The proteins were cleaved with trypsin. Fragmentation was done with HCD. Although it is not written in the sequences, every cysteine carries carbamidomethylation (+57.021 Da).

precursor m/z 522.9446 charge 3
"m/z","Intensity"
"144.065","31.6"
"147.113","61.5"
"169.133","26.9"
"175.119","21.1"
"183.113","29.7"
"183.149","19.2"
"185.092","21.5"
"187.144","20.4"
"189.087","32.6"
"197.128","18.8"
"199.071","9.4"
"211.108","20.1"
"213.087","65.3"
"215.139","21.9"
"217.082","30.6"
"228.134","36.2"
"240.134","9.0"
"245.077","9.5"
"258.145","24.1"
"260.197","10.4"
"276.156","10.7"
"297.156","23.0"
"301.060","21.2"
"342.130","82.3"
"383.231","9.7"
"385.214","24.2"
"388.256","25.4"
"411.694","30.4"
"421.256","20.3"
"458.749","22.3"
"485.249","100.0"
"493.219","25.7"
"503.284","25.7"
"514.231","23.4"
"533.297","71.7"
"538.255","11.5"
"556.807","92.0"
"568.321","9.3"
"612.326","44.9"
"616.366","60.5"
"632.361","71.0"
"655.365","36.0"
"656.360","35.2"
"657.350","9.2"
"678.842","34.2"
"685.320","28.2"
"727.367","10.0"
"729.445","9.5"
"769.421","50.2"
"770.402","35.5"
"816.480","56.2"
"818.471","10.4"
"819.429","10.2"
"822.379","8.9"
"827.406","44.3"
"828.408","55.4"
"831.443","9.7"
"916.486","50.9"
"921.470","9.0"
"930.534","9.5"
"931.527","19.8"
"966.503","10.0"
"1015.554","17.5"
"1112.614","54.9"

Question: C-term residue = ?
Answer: Lysine, symbol K.

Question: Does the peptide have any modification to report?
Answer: No, none to report.

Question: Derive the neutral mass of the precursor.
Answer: Using (m/z − 1.00728) × 3, the mass is 1565.812 Da.

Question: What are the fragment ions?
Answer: 147.11 y1, 276.16 y2, 533.30 y5, 632.36 y6, 769.42 y7, 385.21 y7++, 916.49 y8, 458.75 y8++, 1015.55 y9, 1112.61 y10, 556.81 y10++, 678.84 y12++, 727.37 y13++, 485.25 y13+++, 258.15 y2-H2O, 612.33 y11-H2O++, 183.15 a2, 342.13 internal PDE, 538.26 internal PDEPV, 685.32 internal PDEPVF

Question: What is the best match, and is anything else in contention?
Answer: LPDEPVFHVSGLEK (confidence 99%)